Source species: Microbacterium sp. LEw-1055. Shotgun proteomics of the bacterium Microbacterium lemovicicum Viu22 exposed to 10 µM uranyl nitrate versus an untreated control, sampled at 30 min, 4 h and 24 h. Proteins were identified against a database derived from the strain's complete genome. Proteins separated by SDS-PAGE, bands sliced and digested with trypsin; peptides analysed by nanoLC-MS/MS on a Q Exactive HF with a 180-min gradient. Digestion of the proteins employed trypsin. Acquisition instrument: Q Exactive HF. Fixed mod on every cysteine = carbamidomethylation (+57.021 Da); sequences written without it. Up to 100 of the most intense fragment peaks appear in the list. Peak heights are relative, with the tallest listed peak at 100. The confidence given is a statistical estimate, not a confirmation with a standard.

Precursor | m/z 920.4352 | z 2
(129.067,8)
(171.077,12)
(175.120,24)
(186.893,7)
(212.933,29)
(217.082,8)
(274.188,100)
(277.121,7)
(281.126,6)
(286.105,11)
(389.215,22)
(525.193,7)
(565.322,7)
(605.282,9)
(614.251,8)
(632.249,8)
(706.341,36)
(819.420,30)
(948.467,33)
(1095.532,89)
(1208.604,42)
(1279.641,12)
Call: GASTDEAIFEITTDDVR (high)
Calculated mass: 1838.8534 Da | Bond coverage: 11 of 16 | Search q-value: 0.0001 | Precursor neutral mass: 1838.856 Da | Stretches of unproven order: G1-A2, S3-E6, T13-D14
Identified fragments: 129.07 = b2+ | 175.12 = y1+ | 217.08 = internal TD | 274.19 = y2+ | 277.12 = internal FE | 389.22 = y3+ | 605.28 = y5+ | 614.25 = b7-H2O+ | 632.25 = b7+ | 706.34 = y6+ | 819.42 = y7+ | 948.47 = y8+ | 1095.53 = y9+ | 1208.60 = y10+ | 1279.64 = y11+